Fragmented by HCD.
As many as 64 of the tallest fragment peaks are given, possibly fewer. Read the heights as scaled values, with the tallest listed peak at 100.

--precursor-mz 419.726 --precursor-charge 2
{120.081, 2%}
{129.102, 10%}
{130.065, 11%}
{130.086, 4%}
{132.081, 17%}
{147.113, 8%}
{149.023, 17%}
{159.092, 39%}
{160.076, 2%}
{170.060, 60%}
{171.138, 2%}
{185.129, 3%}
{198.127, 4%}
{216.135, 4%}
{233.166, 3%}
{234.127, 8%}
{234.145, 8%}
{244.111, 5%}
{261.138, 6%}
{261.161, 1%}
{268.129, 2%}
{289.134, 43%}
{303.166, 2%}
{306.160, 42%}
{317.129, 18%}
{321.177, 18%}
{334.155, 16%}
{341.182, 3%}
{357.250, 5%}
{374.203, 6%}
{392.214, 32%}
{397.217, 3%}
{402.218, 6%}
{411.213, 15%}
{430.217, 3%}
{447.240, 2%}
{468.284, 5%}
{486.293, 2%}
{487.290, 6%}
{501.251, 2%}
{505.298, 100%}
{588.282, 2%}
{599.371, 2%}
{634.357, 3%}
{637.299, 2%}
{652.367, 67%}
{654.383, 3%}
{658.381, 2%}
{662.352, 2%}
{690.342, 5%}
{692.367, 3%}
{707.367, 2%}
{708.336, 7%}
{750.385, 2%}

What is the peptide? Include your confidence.
1. WFIASSK, 0.99

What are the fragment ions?
120.081 [immonium F]; 129.102 [y1-H2O]; 130.086 [y1-NH3]; 147.113 [y1]; 159.092 [immonium W]; 185.129 [internal IA]; 216.135 [y2-H2O]; 233.166 [internal FI-CO]; 234.145 [y2]; 261.161 [internal FI]; 303.166 [y3-H2O]; 306.160 [a2]; 321.177 [y3]; 334.155 [b2]; 374.203 [y4-H2O]; 392.214 [y4]; 411.213 [precursor-NH3^2]; 447.240 [b3]; 487.290 [y5-H2O]; 505.298 [y5]; 634.357 [y6-H2O]; 652.367 [y6]